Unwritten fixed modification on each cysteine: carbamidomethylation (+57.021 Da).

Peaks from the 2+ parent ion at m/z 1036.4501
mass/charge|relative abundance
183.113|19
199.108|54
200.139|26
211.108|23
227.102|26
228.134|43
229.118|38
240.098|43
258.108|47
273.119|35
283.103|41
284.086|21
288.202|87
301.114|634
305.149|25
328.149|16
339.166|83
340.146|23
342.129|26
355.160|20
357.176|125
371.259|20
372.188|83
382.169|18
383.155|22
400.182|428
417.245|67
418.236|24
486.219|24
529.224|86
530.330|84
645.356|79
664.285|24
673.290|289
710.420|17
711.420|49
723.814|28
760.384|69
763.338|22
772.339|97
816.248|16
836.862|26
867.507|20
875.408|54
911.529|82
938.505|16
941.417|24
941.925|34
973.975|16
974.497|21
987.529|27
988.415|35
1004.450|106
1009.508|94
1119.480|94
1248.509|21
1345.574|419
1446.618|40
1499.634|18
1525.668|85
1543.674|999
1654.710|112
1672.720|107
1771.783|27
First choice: [Carbamyl]-EQVEPTPEDEDDDIELR
Match confidence: very high, 99%
Formula: C84H130N22O39; Monoisotopic mass: 2070.8866 Da; Precursor mass error: -0.4 ppm; Backbone bonds with an ion: 14 of 16; Precursor neutral mass: 2070.886 Da; Order not shown by the fragments: E1-Q2, L16-R17
What each peak is:
m/z 199.11: int. PT
m/z 200.14: int. QV-CO
m/z 211.11: int. VE-H2O
m/z 227.10: int. EP
m/z 228.13: int. QV
m/z 229.12: int. VE
m/z 273.12: a2
m/z 283.10: b2-H2O
m/z 284.09: b2-NH3
m/z 288.20: y2
m/z 301.11: b2
m/z 328.15: int. EPT
m/z 339.17: int. QVE-H2O
m/z 342.13: int. PED
m/z 357.18: int. QVE
m/z 372.19: a3
m/z 382.17: b3-H2O
m/z 383.16: b3-NH3
m/z 400.18: b3
m/z 417.25: y3
m/z 529.22: b4
m/z 530.33: y4
m/z 645.36: y5
m/z 664.29: y11-H2O++
m/z 673.29: y11++
m/z 723.81: y12++
m/z 760.38: y6
m/z 763.34: y13-H2O++
m/z 772.34: y13++
m/z 836.86: y14++
m/z 875.41: y7
m/z 941.42: y16-H2O++
m/z 941.93: y16-H2O++ iso1
m/z 1004.45: y8
m/z 1119.48: y9
m/z 1248.51: y10
m/z 1345.57: y11
m/z 1446.62: y12
m/z 1525.67: y13-H2O
m/z 1543.67: y13
m/z 1654.71: y14-H2O
m/z 1672.72: y14
m/z 1771.78: y15

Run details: The sample was obtained from Homo sapiens. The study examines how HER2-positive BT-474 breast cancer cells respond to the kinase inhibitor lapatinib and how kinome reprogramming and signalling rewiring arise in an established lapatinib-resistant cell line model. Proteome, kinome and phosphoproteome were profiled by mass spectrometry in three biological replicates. The proteins had been digested by trypsin. These are HCD spectra.